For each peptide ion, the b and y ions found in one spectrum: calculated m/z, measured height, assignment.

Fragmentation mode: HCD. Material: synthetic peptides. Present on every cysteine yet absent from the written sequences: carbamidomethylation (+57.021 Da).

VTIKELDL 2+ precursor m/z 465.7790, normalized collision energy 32
(132.102, 50) (y1)
(201.123, 100) (b2)
(247.129, 32) (y2)
(489.255, 7) (y4)
(571.345, 24) (b5)
(617.350, 51) (y5)
(684.429, 11) (b6)
(730.435, 61) (y6)
(799.456, 24) (b7)
(831.482, 52) (y7)

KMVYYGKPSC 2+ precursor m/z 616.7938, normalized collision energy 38
(179.048, 35) (y1)
(260.143, 13) (b2)
(266.081, 38) (y2)
(359.211, 11) (b3)
(363.133, 100) (y3)
(491.228, 9) (y4)
(522.274, 4) (b4)
(548.250, 11) (y5)
(711.313, 9) (y6)
(874.376, 5) (y7)
(973.445, 4) (y8)

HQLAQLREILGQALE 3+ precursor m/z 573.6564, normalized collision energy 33
(148.060, 39) (y1)
(261.145, 22) (y2)
(266.125, 23) (b2)
(332.182, 2) (y3)
(379.209, 5) (b3)
(424.248, 2) (b7^2)
(450.246, 3) (b4)
(488.770, 9) (b8^2)
(545.312, 25) (b9^2)
(578.305, 2) (b5)
(601.854, 36) (b10^2)
(630.365, 29) (b11^2)
(691.389, 1) (b6)
(694.394, 100) (b12^2)
(729.912, 77) (b13^2)
(786.454, 3) (b14^2)
(1089.616, 2) (b9)
(1202.700, 1) (b10)
(1259.722, 3) (b11)

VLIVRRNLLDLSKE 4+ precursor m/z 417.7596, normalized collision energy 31
(148.060, 40) (y1)
(213.160, 7) (b2)
(276.155, 12) (y2)
(363.187, 9) (y3)
(426.282, 3) (b7^2)
(448.265, 3) (y11^3)
(476.271, 6) (y4)
(482.824, 5) (b8^2)
(485.960, 57) (y12^3)
(523.654, 100) (y13^3)
(596.880, 18) (b10^2)
(696.938, 1) (b12^2)

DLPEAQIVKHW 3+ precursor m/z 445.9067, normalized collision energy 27
(205.097, 7) (y1)
(229.118, 12) (b2)
(342.156, 11) (y2)
(441.253, 6) (y7^2)
(470.251, 4) (y3)
(505.775, 10) (y8^2)
(554.301, 100) (y9^2)
(569.319, 7) (y4)
(682.404, 5) (y5)
(810.462, 2) (y6)
(881.499, 11) (y7)
(1010.542, 3) (y8)

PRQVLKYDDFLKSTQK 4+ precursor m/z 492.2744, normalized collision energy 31
(147.113, 86) (y1)
(241.148, 14) (b4^2)
(254.161, 14) (b2)
(275.171, 10) (y2)
(296.177, 14) (y5^2)
(352.719, 10) (y6^2)
(361.737, 10) (b6^2)
(376.219, 14) (y3)
(382.220, 24) (b3)
(426.253, 48) (y7^2)
(443.269, 19) (b7^2)
(458.242, 10) (y11^3)
(463.251, 90) (y4)
(481.288, 81) (b4)
(483.766, 33) (y8^2)
(500.782, 38) (b8^2)
(541.280, 24) (y9^2)
(558.296, 100) (b9^2)
(564.642, 10) (b14^3)
(591.346, 67) (y5)
(594.372, 90) (b5)
(607.328, 10) (b15^3)
(622.812, 71) (y10^2)
(631.830, 57) (b10^2)
(686.859, 33) (y11^2)
(688.372, 43) (b11^2)
(704.430, 14) (y6)
(722.467, 19) (b6)
(752.420, 10) (b12^2)
(1000.557, 5) (b8)

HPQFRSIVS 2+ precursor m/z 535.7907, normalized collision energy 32
(106.050, 3) (y1)
(205.118, 4) (y2)
(235.119, 25) (b2)
(377.193, 3) (b6^2)
(433.735, 5) (b7^2)
(467.261, 22) (y8^2)
(483.269, 10) (b8^2)
(561.336, 2) (y5)
(708.404, 21) (y6)
(836.462, 28) (y7)
(866.463, 2) (b7)
(933.515, 100) (y8)

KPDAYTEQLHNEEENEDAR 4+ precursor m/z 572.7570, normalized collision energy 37
(175.119, 18) (y1)
(226.155, 10) (b2)
(246.156, 100) (y2)
(302.638, 1) (y5^2)
(341.182, 5) (b3)
(361.183, 37) (y3)
(395.196, 2) (b10^3)
(412.219, 19) (b4)
(476.225, 3) (b12^3)
(490.226, 23) (y4)
(575.282, 30) (b5)
(592.291, 9) (b10^2)
(604.269, 31) (y5)
(621.753, 2) (y10^2)
(649.312, 14) (b11^2)
(676.330, 12) (b6)
(713.833, 18) (b12^2)
(733.311, 9) (y6)
(778.355, 11) (b13^2)
(805.373, 7) (b7)
(842.876, 3) (b14^2)
(862.354, 3) (y7)
(899.898, 1) (b15^2)
(933.431, 5) (b8)
(991.396, 1) (y8)
(1046.515, 8) (b9)
(1105.439, 3) (y9)
(1183.574, 3) (b10)

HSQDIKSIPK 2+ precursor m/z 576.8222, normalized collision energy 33
(147.113, 22) (y1)
(225.098, 21) (b2)
(244.166, 100) (y2)
(353.157, 3) (b3)
(398.701, 3) (b7^2)
(444.282, 3) (y4)
(468.184, 18) (b4)
(503.769, 3) (b9^2)
(508.293, 3) (y9^2)
(572.377, 3) (y5)
(581.268, 25) (b5)
(709.363, 7) (b6)
(796.395, 7) (b7)
(909.479, 18) (b8)
(928.546, 5) (y8)
(1015.578, 11) (y9)

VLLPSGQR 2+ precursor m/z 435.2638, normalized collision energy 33
(175.119, 11) (y1)
(213.160, 46) (b2)
(272.646, 23) (y5^2)
(326.244, 1) (b3)
(329.188, 2) (y6^2)
(360.199, 4) (y3)
(447.231, 16) (y4)
(544.284, 100) (y5)
(657.368, 30) (y6)
(770.452, 6) (y7)

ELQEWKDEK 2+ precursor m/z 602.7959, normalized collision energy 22
(147.113, 13) (y1)
(243.134, 13) (b2)
(276.155, 100) (y2)
(353.182, 13) (y5^2)
(371.193, 9) (b3)
(391.182, 12) (y3)
(481.733, 32) (y7^2)
(500.235, 7) (b4)
(519.277, 10) (y4)
(538.275, 23) (y8^2)
(686.314, 4) (b5)
(705.357, 18) (y5)
(834.399, 20) (y6)
(929.436, 60) (b7)
(962.458, 15) (y7)
(1058.479, 8) (b8)

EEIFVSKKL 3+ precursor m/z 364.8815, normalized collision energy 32
(132.102, 12) (y1)
(238.166, 7) (y4^2)
(259.092, 13) (b2)
(260.197, 95) (y2)
(287.700, 13) (y5^2)
(361.234, 28) (y6^2)
(388.292, 21) (y3)
(417.776, 3) (y7^2)
(475.324, 100) (y4)
(574.392, 50) (y5)
(721.461, 32) (y6)

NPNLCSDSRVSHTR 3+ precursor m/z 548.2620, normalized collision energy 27
(175.119, 5) (y1)
(212.103, 14) (b2)
(326.146, 4) (b3)
(413.226, 4) (y3)
(421.733, 100) (y7^2)
(439.230, 5) (b4)
(479.247, 5) (y8^2)
(522.763, 28) (y9^2)
(602.778, 85) (y10^2)
(659.320, 68) (y11^2)
(716.341, 59) (y12^2)
(764.868, 12) (y13^2)
(801.320, 7) (b7)